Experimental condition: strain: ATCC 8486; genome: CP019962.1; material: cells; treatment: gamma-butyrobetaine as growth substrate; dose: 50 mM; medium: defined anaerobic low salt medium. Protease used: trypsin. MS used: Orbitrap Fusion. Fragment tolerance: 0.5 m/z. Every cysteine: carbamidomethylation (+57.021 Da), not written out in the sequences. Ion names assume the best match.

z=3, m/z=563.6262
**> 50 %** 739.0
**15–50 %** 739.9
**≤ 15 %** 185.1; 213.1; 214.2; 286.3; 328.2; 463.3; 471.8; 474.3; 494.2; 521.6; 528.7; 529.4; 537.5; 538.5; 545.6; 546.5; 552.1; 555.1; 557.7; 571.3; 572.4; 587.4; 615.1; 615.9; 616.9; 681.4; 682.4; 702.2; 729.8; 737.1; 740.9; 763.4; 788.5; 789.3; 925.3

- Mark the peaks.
  y13 2+: 739.0
y9-H2O 2+: 528.7
y11 2+: 615.9
y12 2+: 681.4
b2: 213.1
y14 2+: 788.5
a2: 185.1
y5: 571.3
b3: 328.2
precursor-H2O 3+: 557.7
y5 isotope: 572.4

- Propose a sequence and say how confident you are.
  {"LVDMGVKEDMPDLVK": 0.99}

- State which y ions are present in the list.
  y5, y11, y12, y13 and y14.

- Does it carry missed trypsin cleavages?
  Cleavage did not occur after K7; the total is 1.